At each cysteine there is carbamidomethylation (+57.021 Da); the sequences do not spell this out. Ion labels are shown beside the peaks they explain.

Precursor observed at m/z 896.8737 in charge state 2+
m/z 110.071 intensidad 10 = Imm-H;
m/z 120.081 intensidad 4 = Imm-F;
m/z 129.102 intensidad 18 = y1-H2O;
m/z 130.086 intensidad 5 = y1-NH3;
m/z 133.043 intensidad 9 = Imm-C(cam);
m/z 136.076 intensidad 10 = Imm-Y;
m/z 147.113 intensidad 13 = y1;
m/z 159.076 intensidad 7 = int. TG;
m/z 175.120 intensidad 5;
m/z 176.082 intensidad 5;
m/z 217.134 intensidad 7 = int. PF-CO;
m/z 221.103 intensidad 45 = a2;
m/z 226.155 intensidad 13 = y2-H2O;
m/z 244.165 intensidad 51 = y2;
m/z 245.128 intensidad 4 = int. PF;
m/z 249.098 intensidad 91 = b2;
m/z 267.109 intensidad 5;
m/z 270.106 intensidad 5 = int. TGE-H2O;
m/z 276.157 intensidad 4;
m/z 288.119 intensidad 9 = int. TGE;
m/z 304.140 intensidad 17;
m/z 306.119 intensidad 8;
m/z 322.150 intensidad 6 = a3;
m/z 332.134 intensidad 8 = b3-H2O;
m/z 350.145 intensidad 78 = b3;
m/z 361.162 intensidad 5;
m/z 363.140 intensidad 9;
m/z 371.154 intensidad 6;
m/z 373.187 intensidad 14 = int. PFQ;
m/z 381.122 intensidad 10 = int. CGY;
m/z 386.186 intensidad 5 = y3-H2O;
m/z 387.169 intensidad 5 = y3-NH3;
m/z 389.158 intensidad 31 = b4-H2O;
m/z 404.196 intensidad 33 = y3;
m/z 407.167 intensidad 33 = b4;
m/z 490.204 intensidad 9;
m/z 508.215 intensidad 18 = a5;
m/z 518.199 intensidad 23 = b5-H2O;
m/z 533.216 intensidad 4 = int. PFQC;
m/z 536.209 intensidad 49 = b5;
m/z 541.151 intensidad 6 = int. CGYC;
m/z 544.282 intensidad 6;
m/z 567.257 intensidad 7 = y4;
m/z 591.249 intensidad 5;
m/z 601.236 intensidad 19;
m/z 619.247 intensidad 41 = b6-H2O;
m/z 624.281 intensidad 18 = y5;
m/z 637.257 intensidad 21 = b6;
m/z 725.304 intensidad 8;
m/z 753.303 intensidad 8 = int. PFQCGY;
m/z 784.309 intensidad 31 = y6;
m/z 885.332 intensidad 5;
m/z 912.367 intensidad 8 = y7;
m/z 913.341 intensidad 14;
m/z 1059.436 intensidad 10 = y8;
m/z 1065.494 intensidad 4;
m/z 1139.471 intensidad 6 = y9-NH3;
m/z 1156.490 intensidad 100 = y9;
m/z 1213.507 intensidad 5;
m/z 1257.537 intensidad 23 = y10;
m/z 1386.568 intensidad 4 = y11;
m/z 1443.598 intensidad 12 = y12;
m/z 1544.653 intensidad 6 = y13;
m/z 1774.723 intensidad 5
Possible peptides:
* (-17.03)-QHTGETPFQCGYCPK, 99%
Error: -0.9 ppm; Explained intensity: 86%; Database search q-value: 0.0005; Neutral mass: 1791.733 Da; Order taken from the database: Q1-H2

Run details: Species listed for the study: Spodoptera frugiperda and Trichoplusia ni. Conditions of this sample: strain: Sf21; material: cells; extract: tryptic peptides, high pH reversed-phase prefractionated; method: MaxQuant Andromeda peak list, HCD FTMS. Proteins were subjected to digestion with trypsin. Where isotope peaks gave a fragment's charge, it was converted to its singly charged m/z.